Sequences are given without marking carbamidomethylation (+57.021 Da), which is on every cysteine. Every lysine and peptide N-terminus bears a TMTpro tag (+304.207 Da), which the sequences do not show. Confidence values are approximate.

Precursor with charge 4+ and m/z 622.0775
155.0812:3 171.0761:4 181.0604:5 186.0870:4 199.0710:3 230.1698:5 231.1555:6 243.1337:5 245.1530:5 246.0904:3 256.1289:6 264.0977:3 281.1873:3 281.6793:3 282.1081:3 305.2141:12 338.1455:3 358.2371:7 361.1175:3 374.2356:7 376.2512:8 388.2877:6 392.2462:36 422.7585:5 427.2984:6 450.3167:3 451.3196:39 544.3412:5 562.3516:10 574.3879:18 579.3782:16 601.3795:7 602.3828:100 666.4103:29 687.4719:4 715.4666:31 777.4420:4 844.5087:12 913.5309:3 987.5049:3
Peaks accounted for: y1 451.32, y2 579.38, y3 666.41, b1 392.25, b3 602.38, b4 715.47, b5 844.51, y2-NH3 562.35, y2-NH3^2+ 281.68, y4-NH3 777.44, b6-H2O 913.53, a3 574.39, a4 687.47, AN internal 186.09, IE internal 243.13, NM internal 246.09, NMD internal 361.12, whole tag 305.21
Potential peptides:
  SPLIESTANMDNNQSQK, 0.90
Formula: C91[13C]14H175N25[15N]4O37S
Theoretical neutral mass: 2484.2775 Da
Precursor mass error: +1.3 ppm
Explained intensity: 76%
Bond coverage: 7 of 16
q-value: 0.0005
Protein's organism: Homo sapiens
Order not fixed by the main ion series: P2-L3, S6-Q14

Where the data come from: Biological source: Homo sapiens. Sample conditions: material: Merkel cell carcinoma cells. Proteolysis was carried out with trypsin. Spectra were acquired by HCD fragmentation; the instrument was Orbitrap Eclipse.